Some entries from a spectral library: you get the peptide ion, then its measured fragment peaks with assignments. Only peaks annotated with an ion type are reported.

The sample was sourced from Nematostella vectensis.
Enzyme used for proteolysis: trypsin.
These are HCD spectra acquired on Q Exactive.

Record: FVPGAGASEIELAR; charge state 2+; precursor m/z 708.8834
> mz:120.081 int:21 imm F
> mz:127.087 int:5 int(PG-CO)
> mz:155.082 int:18 int(PG)
> mz:175.120 int:6 y1
> mz:216.098 int:3 int(GAS)
> mz:219.150 int:23 a2
> mz:226.119 int:14 int(PGA)
> mz:246.158 int:3 y2
> mz:247.145 int:6 b2
> mz:283.141 int:6 int(PGAG)
> mz:354.179 int:8 int(PGAGA)
> mz:359.241 int:4 y3
> mz:488.284 int:5 y4
> mz:576.807 int:6 y12-H2O^2
> mz:585.812 int:100 y12^2
> mz:601.370 int:7 y5
> mz:730.415 int:6 y6
> mz:817.443 int:17 y7
> mz:888.477 int:6 y8
> mz:945.508 int:17 y9
> mz:1016.535 int:8 y10
> mz:1073.563 int:20 y11
> mz:1170.615 int:24 y12
Confidence: 0.99

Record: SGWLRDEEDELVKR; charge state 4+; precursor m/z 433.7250
> mz:145.061 int:30 b2
> mz:159.092 int:100 imm W
> mz:175.120 int:47 y1
> mz:201.646 int:10 y3^2
> mz:216.114 int:23 int(GW-CO)
> mz:244.110 int:23 int(GW)
> mz:245.077 int:14 int(DE)
> mz:258.188 int:24 y4^2
> mz:303.215 int:44 y2
> mz:313.704 int:34 y5-H2O^2
> mz:322.710 int:17 y5^2
> mz:380.224 int:9 y6^2
> mz:402.284 int:74 y3
> mz:430.224 int:10 y10^3
> mz:467.918 int:37 y11^3
> mz:515.368 int:40 y4
> mz:529.945 int:27 y12^3
> mz:548.952 int:31 y13^3
> mz:644.411 int:18 y5
> mz:644.832 int:8 y10^2
> mz:701.372 int:27 y11^2
Confidence: 0.99

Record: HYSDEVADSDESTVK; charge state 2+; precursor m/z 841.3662
> mz:129.103 int:22 y1-H2O
> mz:130.086 int:13 y1-NH3
> mz:136.076 int:6 imm Y
> mz:147.113 int:13 y1
> mz:246.181 int:13 y2
> mz:273.135 int:72 a2
> mz:301.131 int:100 b2
> mz:347.227 int:3 y3
> mz:388.164 int:4 b3
> mz:431.176 int:3 int(SDEV)
> mz:434.262 int:12 y4
> mz:503.191 int:11 b4
> mz:563.304 int:12 y5
> mz:632.231 int:6 b5
> mz:731.301 int:18 b6
> mz:765.365 int:17 y7
> mz:802.346 int:4 b7
> mz:832.363 int:15 parent-H2O^2
> mz:880.390 int:10 y8
> mz:917.361 int:5 b8
> mz:951.427 int:21 y9
> mz:1050.485 int:5 y10
> mz:1119.424 int:5 b10
> mz:1179.534 int:12 y11
> mz:1248.463 int:3 b11
> mz:1294.568 int:5 y12
> mz:1381.607 int:53 y13
> mz:1544.686 int:21 y14
Confidence: 0.99

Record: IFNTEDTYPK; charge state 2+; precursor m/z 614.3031
> mz:86.097 int:100 imm L/I
> mz:87.056 int:3 imm N
> mz:120.081 int:55 imm F
> mz:129.103 int:13 y1-H2O
> mz:130.087 int:4 y1-NH3
> mz:136.076 int:18 imm Y
> mz:147.113 int:6 y1
> mz:216.098 int:5 int(NT)
> mz:226.156 int:6 y2-H2O
> mz:233.166 int:65 a2
> mz:244.166 int:31 y2
> mz:261.161 int:19 b2
> mz:262.120 int:5 int(FN)
> mz:375.204 int:2 b3
> mz:407.229 int:6 y3
> mz:508.280 int:7 y4
> mz:623.305 int:6 y5
> mz:752.346 int:6 y6
> mz:853.397 int:15 y7
> mz:949.429 int:4 y8-H2O
> mz:950.415 int:9 y8-NH3
> mz:967.438 int:43 y8
> mz:1114.507 int:14 y9
Confidence: 0.99